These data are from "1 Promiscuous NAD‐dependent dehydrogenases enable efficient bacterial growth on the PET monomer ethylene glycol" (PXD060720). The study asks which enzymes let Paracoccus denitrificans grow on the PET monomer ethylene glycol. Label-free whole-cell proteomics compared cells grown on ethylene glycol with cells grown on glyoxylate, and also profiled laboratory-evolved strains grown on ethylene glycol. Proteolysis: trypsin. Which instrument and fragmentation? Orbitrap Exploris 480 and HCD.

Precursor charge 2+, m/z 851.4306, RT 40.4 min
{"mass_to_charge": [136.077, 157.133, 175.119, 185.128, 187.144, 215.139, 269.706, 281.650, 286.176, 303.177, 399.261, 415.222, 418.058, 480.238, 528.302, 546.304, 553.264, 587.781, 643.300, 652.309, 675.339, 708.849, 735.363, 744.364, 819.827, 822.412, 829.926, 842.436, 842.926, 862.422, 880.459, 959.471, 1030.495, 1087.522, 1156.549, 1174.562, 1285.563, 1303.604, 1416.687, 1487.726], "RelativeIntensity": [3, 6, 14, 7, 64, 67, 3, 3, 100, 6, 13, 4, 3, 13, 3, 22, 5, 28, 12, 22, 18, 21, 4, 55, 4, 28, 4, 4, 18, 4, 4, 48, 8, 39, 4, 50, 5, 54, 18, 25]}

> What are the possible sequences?
TIAIESGAHFEGSVQR
Certainty: 99%

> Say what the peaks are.
286.176 b3 | 215.139 b2 | 187.144 a2 | 744.364 y14²⁺ | 1303.604 y12 | 1174.562 y11 | 959.471 y8 | 1087.522 y10 | 822.412 y7 | 587.781 y11²⁺ | 1487.726 y14 | 546.304 y5 | 652.309 y12²⁺ | 708.849 y13²⁺ | 1416.687 y13 | 842.926 prec-NH3²⁺ | 675.339 y6 | 175.119 y1 | 480.238 y8²⁺ | 399.261 b4 | 643.300 y12-H2O²⁺ | 185.128 int(IA) | 303.177 y2 | 157.133 int(IA-CO) | 880.459 b9 | 735.363 y14-H2O²⁺ | 528.302 b5

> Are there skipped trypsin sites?
There are none.

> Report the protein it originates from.
Polymer-forming cytoskeletal protein (Pden_4474, A1BAJ4), residues 125 to 140.

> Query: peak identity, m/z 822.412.
The ion y7 accounts for m/z 822.412: the last 7 residues (FEGSVQR), charge 1+.

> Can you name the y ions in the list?
y1, y2, y5, y6, y7, y8, y10, y11, y12, y13 and y14.